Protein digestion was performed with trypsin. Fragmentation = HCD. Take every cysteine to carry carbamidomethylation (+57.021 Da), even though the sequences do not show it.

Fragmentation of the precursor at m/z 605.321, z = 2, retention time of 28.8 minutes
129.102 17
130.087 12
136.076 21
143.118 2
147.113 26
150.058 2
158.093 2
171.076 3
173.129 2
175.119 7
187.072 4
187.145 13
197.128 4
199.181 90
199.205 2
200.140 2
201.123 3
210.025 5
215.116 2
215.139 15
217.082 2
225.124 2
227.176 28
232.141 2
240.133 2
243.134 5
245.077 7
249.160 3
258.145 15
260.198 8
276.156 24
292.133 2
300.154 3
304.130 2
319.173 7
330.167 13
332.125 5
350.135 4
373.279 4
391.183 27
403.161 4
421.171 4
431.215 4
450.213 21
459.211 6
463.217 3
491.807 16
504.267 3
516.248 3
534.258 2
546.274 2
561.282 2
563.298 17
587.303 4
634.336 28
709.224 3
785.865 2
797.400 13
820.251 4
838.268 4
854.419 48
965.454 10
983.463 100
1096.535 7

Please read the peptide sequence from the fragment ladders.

The precursor at m/z 605.321 with charge 2+ has a neutral mass of 1208.627 Da.

y ladder (C-terminus first), start = water + proton (19.018):
y1 175.119: +156.101 = R
y2 232.141: +57.022 = G
y3 319.173: +87.032 = S
y4 450.213: +131.040 = M
y5 563.298: +113.085 = L/I
y6 634.336: +71.038 = A
y7 797.400: +163.064 = Y
y8 854.419: +57.019 = G
y9 983.463: +129.044 = E
Last y ion to MH+: 226.17 = tentatively L/I + L/I

These steps get as far as [gap 226.17]EGYALMSGR, leaving the gaps open. Any L could be I.

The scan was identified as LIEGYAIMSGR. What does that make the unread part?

- LI: calculated 226.168, observed 226.17
The whole peptide comes to 1208.622 Da, against 1208.627 measured.

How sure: 0.99
Peak identities: 175.119 is y1+, 232.141 is y2+, 319.173 is y3+, 450.213 is y4+, 563.298 is y5+, 634.336 is y6+, 797.400 is y7+, 854.419 is y8+, 983.463 is y9+, 227.176 is b2+, 158.093 is y1-NH3+, 215.116 is y2-NH3+, 546.274 is y5-NH3+, 965.454 is y9-H2O+, 199.181 is a2+, 187.072 is internal EG, 215.139 is internal IE-CO, 225.124 is internal IE-H2O, 243.134 is internal IE, 300.154 is internal IEG, 332.125 is internal EGY-H2O, 350.135 is internal EGY, 421.171 is internal EGYA, 463.217 is internal IEGY, 136.076 is imm. Y